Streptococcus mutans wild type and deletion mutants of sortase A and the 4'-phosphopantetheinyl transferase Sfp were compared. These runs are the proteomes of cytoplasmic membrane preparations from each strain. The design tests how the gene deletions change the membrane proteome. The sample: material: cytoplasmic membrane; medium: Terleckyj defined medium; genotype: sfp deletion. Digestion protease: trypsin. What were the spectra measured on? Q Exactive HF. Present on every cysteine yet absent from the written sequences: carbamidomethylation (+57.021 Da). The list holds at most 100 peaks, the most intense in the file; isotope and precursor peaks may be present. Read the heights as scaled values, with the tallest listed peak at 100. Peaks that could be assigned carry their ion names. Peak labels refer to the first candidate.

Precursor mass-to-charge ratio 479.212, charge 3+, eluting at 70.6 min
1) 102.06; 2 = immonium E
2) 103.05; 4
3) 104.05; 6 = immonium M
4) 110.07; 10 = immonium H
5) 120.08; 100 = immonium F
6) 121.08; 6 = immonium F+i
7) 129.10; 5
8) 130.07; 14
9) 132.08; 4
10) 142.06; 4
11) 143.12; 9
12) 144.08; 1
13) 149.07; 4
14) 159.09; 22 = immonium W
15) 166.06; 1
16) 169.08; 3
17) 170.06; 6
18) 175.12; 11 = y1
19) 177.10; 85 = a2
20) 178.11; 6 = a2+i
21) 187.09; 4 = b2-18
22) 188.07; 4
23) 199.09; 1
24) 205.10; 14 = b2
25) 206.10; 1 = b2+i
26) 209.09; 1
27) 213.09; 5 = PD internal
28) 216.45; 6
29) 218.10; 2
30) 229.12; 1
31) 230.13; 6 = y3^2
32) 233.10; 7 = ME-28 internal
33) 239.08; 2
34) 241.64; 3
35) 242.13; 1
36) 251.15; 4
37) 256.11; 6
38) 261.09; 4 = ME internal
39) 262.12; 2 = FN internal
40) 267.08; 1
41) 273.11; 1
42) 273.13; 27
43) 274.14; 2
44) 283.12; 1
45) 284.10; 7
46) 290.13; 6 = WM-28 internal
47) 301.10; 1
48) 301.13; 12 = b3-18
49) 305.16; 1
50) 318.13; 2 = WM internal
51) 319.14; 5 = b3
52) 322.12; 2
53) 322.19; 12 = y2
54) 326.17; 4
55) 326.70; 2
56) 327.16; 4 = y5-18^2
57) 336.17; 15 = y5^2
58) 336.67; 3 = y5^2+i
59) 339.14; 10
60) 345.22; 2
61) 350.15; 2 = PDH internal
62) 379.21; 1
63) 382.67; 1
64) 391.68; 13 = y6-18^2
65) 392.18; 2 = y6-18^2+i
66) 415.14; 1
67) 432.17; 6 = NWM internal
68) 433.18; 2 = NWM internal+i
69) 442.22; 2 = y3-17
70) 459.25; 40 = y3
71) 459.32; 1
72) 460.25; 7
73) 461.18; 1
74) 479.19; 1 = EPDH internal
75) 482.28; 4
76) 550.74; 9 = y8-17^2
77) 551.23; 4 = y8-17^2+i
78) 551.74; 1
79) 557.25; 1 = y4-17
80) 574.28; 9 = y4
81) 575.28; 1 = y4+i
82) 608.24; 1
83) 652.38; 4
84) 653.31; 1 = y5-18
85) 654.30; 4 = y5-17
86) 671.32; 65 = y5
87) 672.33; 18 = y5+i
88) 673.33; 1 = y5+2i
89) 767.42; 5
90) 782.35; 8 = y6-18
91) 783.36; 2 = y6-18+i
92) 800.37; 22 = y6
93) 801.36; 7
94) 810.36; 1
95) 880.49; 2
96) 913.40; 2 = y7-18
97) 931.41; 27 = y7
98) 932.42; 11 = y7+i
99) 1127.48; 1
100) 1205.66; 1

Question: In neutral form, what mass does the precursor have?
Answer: 1434.614 Da; that is (m/z − 1.00728) times 3.

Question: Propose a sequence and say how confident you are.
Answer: GFNWMEPDHFR
Confidence: 99%

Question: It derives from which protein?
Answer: alanine transaminase (IGS65_009315, A0AAX1K5F5), residues 368 to 378.

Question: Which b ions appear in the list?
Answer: b2 and b3.